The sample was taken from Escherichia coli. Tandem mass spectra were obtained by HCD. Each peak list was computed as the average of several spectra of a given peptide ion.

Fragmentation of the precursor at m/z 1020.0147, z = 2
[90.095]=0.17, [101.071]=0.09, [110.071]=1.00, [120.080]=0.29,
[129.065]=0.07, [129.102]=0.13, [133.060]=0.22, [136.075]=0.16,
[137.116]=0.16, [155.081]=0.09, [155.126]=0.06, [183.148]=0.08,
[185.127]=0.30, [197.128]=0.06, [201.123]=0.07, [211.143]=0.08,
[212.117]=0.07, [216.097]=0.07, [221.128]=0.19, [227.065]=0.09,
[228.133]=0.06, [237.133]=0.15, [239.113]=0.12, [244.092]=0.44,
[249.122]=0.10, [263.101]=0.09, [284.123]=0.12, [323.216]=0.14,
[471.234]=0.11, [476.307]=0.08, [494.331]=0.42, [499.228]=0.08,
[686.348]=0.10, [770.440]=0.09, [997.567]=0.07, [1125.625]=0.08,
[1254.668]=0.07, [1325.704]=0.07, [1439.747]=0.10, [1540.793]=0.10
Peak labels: 101.071 Q immonium | 110.071 H immonium | 120.080 F immonium | 183.148 int. PI-CO | 185.127 y1 | 211.143 int. PI | 216.097 int. TN | 228.133 int. NL | 237.133 int. VH | 239.113 int. HT | 263.101 b2 | 471.234 a4 | 494.331 y4 | 499.228 b4 | 770.440 y6 | 997.567 y8 | 1125.625 y9 | 1254.668 y10 | 1325.704 y11 | 1439.747 y12 | 1540.793 y13
Best hit: FDVHTNAEQNLFEPIVR(+10), probability 99%
Formula: C85[13C]6H137N21[15N]4O28
Monoisotopic mass: 2038.0148 Da
Bond coverage: 10 of 16
Species: Escherichia coli